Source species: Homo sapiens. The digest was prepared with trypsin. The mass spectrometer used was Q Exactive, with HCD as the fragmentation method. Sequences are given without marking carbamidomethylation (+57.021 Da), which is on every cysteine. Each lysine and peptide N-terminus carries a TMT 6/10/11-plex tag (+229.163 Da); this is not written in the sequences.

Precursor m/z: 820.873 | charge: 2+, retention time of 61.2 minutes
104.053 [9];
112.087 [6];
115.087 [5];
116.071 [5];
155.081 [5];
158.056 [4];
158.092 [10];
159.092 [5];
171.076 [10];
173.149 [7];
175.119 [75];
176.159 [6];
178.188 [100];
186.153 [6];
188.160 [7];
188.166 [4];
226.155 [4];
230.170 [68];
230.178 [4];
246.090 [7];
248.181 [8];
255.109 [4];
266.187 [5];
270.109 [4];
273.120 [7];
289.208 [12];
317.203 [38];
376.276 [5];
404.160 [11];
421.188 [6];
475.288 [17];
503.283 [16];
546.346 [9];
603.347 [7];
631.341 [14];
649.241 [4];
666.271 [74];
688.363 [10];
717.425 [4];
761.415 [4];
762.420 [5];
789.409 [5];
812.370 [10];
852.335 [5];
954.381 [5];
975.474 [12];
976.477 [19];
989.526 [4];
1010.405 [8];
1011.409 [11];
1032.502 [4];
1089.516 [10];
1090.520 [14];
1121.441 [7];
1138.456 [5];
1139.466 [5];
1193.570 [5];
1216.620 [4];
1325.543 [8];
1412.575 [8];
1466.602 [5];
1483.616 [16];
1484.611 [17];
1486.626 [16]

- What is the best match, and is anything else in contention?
  SWQGTADGGMMDR
Est. probability: 99%
Close rivals: none found

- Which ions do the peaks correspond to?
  [(104.053, "imm. M"), (112.087, "imm. R-NH3"), (158.092, "y1-NH3"), (159.092, "imm. W"), (175.119, "y1"), (230.170, "intact tag"), (246.090, "internal GGM"), (273.120, "y2-NH3"), (289.208, "a1"), (317.203, "b1"), (404.160, "y3-NH3"), (421.188, "y3"), (475.288, "a2"), (503.283, "b2"), (603.347, "a3"), (631.341, "b3"), (649.241, "y6-NH3"), (666.271, "y6"), (688.363, "b4"), (761.415, "a5"), (789.409, "b5"), (852.335, "y8"), (975.474, "b7"), (1010.405, "y10"), (1032.502, "b8"), (1089.516, "b9"), (1121.441, "y11-NH3"), (1138.456, "y11"), (1139.466, "y11 13C")]

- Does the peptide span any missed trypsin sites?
  Count: 0.

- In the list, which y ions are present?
  y1, y3, y6, y8, y10 and y11.

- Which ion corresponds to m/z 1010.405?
  You are looking at y10 at m/z 1010.405, which corresponds to the last 10 residues (GTADGGMMDR), charge 1+.